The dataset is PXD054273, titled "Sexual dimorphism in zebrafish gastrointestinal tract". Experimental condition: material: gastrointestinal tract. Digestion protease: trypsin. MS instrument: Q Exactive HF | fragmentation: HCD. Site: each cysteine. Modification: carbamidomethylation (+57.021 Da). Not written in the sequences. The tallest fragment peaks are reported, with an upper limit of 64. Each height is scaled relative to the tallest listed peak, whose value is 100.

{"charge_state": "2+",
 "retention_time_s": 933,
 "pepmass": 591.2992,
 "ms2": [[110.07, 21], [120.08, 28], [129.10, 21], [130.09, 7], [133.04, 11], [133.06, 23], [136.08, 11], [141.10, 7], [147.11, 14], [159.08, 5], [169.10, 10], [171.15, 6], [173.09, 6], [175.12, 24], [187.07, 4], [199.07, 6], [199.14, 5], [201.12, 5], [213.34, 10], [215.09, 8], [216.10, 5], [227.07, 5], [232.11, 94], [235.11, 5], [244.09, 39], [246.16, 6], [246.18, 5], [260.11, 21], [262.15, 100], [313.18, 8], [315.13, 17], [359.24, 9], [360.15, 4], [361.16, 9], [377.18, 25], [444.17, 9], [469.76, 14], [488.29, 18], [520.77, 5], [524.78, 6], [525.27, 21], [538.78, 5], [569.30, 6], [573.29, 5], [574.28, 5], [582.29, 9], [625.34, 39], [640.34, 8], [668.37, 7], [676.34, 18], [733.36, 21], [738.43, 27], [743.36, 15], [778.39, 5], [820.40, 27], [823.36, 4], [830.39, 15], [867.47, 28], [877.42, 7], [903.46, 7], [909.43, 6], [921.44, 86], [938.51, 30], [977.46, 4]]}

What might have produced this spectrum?
DQAELHELAR
Estimated probability: 0.99
Other contenders: n/a

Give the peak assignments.
110.07 imm(H); 175.12 y1; 216.10 a2; 227.07 b2-NH3; 244.09 b2; 246.16 y2; 313.18 y5++; 315.13 b3; 359.24 y3; 444.17 b4; 469.76 y8++; 488.29 y4; 524.78 y9-H2O++; 525.27 y9-NH3++; 625.34 y5; 738.43 y6; 823.36 b7; 867.47 y7; 938.51 y8

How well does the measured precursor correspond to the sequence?
Since the calculated m/z is 591.2991, the error works out to +0.2 ppm.

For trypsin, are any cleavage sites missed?
None present.

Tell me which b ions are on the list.
b2, b3, b4 and b7.

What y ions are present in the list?
y1, y2, y3, y4, y5, y6, y7 and y8.